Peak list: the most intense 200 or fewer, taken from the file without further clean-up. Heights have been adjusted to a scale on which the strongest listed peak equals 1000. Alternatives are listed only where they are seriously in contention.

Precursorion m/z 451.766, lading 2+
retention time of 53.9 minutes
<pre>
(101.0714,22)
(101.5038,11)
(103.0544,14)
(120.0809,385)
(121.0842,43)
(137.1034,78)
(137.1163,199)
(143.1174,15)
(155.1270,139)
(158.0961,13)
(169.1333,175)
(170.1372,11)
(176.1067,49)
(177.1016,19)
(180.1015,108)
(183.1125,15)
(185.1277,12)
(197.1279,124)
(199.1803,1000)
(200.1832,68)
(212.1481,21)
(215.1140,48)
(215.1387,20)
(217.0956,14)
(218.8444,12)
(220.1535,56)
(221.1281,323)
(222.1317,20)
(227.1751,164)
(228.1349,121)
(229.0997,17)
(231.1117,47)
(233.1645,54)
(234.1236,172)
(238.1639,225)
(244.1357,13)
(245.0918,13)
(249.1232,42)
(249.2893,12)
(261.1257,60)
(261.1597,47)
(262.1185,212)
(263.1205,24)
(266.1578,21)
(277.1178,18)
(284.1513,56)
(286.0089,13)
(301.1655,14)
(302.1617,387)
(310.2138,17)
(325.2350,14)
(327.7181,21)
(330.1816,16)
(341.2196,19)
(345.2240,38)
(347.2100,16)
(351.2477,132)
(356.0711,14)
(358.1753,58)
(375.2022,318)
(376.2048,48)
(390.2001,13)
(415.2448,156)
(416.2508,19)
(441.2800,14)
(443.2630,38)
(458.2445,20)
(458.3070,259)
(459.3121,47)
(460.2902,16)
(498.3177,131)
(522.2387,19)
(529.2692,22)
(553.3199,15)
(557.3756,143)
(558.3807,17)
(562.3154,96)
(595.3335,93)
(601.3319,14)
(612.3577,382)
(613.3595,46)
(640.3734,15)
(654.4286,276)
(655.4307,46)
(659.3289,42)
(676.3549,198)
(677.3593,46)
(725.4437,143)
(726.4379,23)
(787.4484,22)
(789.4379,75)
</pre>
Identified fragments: 155.1270 = y1 +K[+8.0142] | 302.1617 = y2 +M[+15.9949] | 415.2448 = y3 +L | 562.3154 = y4 +F | 676.3549 = y5 +N | 789.4379 = y6 +L | 227.1751 = b2 +LL | 341.2196 = b3 +N | 137.1163 = y1-H2O | 238.1639 = y2-CH4SO | 284.1513 = y2-H2O | 351.2477 = y3-CH4SO | 498.3177 = y4-CH4SO | 612.3577 = y5-CH4SO | 659.3289 = y5-NH3 | 725.4437 = y6-CH4SO | 199.1803 = a2 | 375.2022 = LNF internal | 522.2387 = NFLM[+15.9949] internal | 120.0809 = Imm-F | 121.0842 = Imm-F isotope | 200.1832 = a2 isotope | 376.2048 = LNF internal isotope | 416.2508 = y3 isotope | 613.3595 = y5-CH4SO isotope | 677.3593 = y5 isotope
Putative IDs: {"LLNFLM[+15.9949]K[+8.0142]": "99%"}
Chemical formula: C36[13C]6H71N7[15N]2O10S
Calculated mass: 901.5187 Da
Intensity explained: 57%
Backbone bonds with an ion: 6 of 6
Source protein: DNA-dependent protein kinase catalytic subunit (PRKDC, P78527)
Location: 2215-2221
Taxon: Homo sapiens

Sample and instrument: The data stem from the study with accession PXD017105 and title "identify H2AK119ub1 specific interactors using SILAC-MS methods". In terms of species, the sample is from Homo sapiens. Recorded for this sample: strain: HEK293T; material: nuclear extract pull-down; extract: mononucleosome pull-down, in-gel digest; bait: H2AK119ub1 mononucleosome and unmodified H2A mononucleosome mixed. The digestion used trypsin. Instrument and fragmentation method: Q Exactive, HCD.